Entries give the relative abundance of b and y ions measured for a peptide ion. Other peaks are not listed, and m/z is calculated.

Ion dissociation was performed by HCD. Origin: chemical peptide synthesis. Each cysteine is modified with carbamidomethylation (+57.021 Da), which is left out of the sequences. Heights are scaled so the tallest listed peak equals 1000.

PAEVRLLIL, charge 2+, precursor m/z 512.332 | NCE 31
pic 132.102 / 260 = y1
pic 169.097 / 230 = b2
pic 245.186 / 220 = y2
pic 277.158 / 90 = b5++
pic 298.140 / 100 = b3
pic 333.700 / 190 = b6++
pic 390.242 / 710 = b7++
pic 446.784 / 190 = b8++
pic 666.393 / 270 = b6
pic 726.524 / 250 = y6
pic 779.477 / 1000 = b7
pic 855.566 / 660 = y7
pic 892.561 / 200 = b8
pic 926.603 / 910 = y8

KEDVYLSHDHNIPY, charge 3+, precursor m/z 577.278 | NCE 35
pic 182.081 / 40 = y1
pic 258.145 / 30 = b2
pic 279.134 / 1000 = y2
pic 373.172 / 40 = b3
pic 472.240 / 20 = b4
pic 612.786 / 60 = b10++
pic 635.304 / 20 = b5
pic 669.807 / 180 = b11++
pic 726.349 / 30 = b12++
pic 748.388 / 10 = b6
pic 1087.505 / 10 = b9

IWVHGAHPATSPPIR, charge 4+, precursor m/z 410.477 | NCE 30
pic 175.119 / 240 = y1
pic 193.132 / 20 = y3++
pic 241.658 / 250 = y4++
pic 288.203 / 110 = y2
pic 300.171 / 220 = b2
pic 323.840 / 10 = b9+++
pic 385.256 / 1000 = y3
pic 399.239 / 20 = b3
pic 401.211 / 160 = b7++
pic 414.223 / 40 = y12+++
pic 419.743 / 50 = y8++
pic 449.738 / 40 = b8++
pic 482.309 / 390 = y4
pic 485.256 / 100 = b9++
pic 488.272 / 20 = y9++
pic 509.272 / 20 = y14+++
pic 535.780 / 40 = b10++
pic 536.298 / 50 = b4
pic 552.301 / 40 = y11++
pic 569.341 / 120 = y5
pic 579.296 / 30 = b11++
pic 620.831 / 120 = y12++
pic 664.357 / 60 = b6
pic 670.388 / 280 = y6
pic 801.415 / 180 = b7
pic 838.478 / 130 = y8

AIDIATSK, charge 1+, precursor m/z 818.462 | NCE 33
pic 147.113 / 110 = y1
pic 185.128 / 120 = b2
pic 234.145 / 180 = y2
pic 300.155 / 1000 = b3
pic 335.193 / 530 = y3
pic 406.230 / 370 = y4
pic 413.239 / 240 = b4
pic 484.277 / 140 = b5
pic 519.314 / 250 = y5
pic 585.324 / 80 = b6
pic 634.341 / 170 = y6

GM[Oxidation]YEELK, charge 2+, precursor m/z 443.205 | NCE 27
pic 147.113 / 150 = y1
pic 205.064 / 290 = b2
pic 260.197 / 250 = y2
pic 341.176 / 20 = y5++
pic 368.127 / 30 = b3
pic 389.239 / 100 = y3
pic 414.694 / 110 = y6++
pic 518.282 / 170 = y4
pic 681.345 / 1000 = y5

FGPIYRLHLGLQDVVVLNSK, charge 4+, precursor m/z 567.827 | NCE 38
pic 147.113 / 350 = y1
pic 205.097 / 150 = b2
pic 234.145 / 420 = y2
pic 280.674 / 20 = y5++
pic 302.150 / 60 = b3
pic 348.188 / 630 = y3
pic 437.256 / 30 = y8++
pic 461.272 / 740 = y4
pic 492.774 / 210 = b8++
pic 549.316 / 150 = b9++
pic 560.340 / 860 = y5
pic 570.323 / 30 = b15+++
pic 577.827 / 400 = b10++
pic 634.369 / 210 = b11++
pic 642.880 / 40 = y12++
pic 659.409 / 700 = y6
pic 698.398 / 140 = b12++
pic 734.398 / 90 = b6
pic 755.912 / 1000 = b13++
pic 805.446 / 60 = b14++
pic 847.482 / 80 = b7
pic 984.541 / 290 = b8
pic 1097.625 / 180 = b9
pic 1154.647 / 30 = b10